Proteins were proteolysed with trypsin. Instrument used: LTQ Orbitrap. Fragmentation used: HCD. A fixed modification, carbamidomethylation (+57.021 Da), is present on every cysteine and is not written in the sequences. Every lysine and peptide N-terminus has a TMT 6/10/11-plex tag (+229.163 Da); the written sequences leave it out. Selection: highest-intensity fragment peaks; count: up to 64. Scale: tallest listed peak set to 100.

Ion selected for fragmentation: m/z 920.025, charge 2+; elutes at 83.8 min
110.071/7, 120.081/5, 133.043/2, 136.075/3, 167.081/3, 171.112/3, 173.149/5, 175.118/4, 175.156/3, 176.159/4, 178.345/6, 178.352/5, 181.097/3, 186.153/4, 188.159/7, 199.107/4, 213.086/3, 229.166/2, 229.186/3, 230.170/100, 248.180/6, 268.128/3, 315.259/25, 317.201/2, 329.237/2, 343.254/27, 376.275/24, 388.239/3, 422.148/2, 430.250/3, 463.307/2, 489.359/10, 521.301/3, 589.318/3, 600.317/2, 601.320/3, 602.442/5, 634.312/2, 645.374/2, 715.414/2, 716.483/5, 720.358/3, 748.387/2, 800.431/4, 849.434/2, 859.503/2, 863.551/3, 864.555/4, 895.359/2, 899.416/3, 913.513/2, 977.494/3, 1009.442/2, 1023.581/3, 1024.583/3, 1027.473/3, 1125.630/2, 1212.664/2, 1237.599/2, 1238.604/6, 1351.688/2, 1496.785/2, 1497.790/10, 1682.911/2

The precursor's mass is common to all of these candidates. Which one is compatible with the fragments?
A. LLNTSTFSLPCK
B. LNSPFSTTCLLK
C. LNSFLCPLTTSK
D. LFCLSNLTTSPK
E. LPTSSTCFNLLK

Option E, LPTSSTCFNLLK.

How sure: 99%
Fragment matches: 120.08 -> imm F, 133.04 -> imm C(cam), 230.17 -> intact tag, 315.26 -> a1, 343.25 -> b1, 376.28 -> y1, 422.15 -> int. CFN, 489.36 -> y2, 602.44 -> y3, 715.41 -> b5, 716.48 -> y4, 863.55 -> y5, 864.56 -> y5 isotope, 1023.58 -> y6, 1024.58 -> y6 isotope, 1237.60 -> b9, 1496.79 -> y11